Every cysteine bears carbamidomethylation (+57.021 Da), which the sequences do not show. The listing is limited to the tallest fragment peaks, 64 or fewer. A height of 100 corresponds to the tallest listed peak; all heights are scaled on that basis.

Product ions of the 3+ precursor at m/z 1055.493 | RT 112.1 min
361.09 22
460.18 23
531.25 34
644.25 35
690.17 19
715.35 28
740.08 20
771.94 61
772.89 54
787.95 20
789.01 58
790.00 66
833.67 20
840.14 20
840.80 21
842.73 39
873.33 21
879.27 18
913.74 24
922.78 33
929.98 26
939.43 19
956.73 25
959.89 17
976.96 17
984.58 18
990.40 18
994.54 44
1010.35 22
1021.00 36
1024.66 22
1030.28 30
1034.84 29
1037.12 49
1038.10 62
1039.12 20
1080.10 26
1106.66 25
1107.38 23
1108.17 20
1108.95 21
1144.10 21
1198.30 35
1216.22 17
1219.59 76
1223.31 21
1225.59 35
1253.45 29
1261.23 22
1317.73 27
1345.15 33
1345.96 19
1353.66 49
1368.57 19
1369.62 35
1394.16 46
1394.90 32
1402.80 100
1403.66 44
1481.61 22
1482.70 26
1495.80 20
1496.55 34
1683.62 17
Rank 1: SGLEDFFSHEYNSGILDFNNYALAVWR (confidence 90%)
Modifications: none; Explained intensity: 29%; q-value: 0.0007; Residues the ladder does not order: S1-I15
Peak identities: y2 361.09, y3 460.18, y4 531.25, y5 644.25, y6 715.35, y9 1106.66, y10 1253.45, y11 1368.57, y12 1481.61, b15 1683.62, b15++ 842.73, b17++ 956.73, b18++ 1030.28, b20++ 1144.10, b21++ 1225.59, b22++ 1261.23, b23++ 1317.73, b25++ 1402.80, b26++ 1495.80

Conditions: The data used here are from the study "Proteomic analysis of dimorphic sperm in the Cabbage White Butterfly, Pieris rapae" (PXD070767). The biological source of the sample is Pieris rapae rapae. Experimental condition: health: wild-caught adult male. Proteolytic enzyme: trypsin. Instrument used: Orbitrap Fusion Lumos. Fragmentation used: CID. Expect fragment mass errors of up to 0.5 m/z.